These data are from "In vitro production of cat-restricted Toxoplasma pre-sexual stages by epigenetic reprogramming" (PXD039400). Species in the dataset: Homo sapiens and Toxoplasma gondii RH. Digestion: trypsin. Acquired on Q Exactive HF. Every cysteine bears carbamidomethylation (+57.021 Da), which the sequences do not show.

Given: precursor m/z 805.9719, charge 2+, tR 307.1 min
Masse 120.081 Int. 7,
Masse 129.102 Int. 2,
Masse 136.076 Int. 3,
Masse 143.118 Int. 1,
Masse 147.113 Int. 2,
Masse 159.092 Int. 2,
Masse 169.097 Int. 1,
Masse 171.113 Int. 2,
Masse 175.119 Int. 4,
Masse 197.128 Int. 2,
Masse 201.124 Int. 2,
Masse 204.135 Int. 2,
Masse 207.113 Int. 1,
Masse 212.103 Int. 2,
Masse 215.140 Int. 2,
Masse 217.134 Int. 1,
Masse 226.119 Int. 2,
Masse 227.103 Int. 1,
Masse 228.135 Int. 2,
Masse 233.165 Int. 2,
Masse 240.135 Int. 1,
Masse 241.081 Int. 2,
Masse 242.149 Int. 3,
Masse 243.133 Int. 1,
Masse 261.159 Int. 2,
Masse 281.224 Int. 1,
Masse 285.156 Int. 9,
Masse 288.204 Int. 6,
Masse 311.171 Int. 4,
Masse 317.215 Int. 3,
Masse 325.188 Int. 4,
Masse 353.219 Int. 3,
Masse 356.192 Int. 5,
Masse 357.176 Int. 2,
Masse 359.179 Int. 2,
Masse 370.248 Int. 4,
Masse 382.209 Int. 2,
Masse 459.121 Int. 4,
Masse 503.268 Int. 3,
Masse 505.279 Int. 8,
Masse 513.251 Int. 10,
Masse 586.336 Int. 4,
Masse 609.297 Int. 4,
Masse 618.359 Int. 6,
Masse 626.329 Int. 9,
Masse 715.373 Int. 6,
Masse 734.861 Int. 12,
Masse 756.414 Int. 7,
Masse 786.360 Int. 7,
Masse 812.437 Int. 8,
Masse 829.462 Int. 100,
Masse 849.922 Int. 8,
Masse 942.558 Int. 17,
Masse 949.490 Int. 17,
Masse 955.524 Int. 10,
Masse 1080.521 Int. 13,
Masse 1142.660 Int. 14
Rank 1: LGNLASLLPNLGMIGK, 98%
Mods: none
Explained intensity: 57%
Residues the ladder does not order: L1-G2, L4-A5, S6-L7, P9-N10, G12-M13
Annotation:
- y_1-H2O, 129.102
- a_2, 143.118
- y_1, 147.113
- b_2, 171.113
- int. SL, 201.124
- y_2, 204.135
- int. PN, 212.103
- int. NL, 228.135
- b_3, 285.156
- y_3, 317.215
- int. LPN, 325.188
- int. GNLA, 356.192
- int. PNLG, 382.209
- y_5, 505.279
- int. PNLGM, 513.251
- y_6, 618.359
- y_7-NH3, 715.373
- y_8-NH3, 812.437
- y_8, 829.462
- y_9, 942.558
- y_11, 1142.660